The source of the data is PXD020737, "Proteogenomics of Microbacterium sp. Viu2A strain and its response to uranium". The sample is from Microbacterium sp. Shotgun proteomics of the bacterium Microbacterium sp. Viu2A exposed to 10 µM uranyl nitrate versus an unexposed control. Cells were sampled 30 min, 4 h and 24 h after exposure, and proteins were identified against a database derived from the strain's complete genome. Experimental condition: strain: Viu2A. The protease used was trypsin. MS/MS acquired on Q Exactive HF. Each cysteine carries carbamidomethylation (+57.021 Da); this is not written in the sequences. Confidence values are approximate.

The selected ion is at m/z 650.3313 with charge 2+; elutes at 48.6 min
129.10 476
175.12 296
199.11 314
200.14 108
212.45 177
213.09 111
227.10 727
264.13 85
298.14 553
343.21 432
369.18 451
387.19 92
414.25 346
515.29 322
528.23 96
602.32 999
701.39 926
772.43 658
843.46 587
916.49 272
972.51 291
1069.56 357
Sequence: (ac)-STPEAAVSTAPAR
Posterior probability: 99%
Chemical formula: C54H90N16O21 | Calculated monoisotopic mass: 1298.6466 Da | Backbone bonds with an ion: 10 of 12 | Precursor neutral mass: 1298.648 Da | Stretches of unproven order: S1-T2, P11-A12
Fragment ions: y1 (175.12); y3 (343.21); y4 (414.25); y5 (515.29); y6 (602.32); y7 (701.39); y8 (772.43); y9 (843.46); y10 (972.51); y11 (1069.56); b5 (528.23); b2-H2O (213.09); int(TP) (199.11); int(PE) (227.10); int(PEA) (298.14); int(PEAA) (369.18)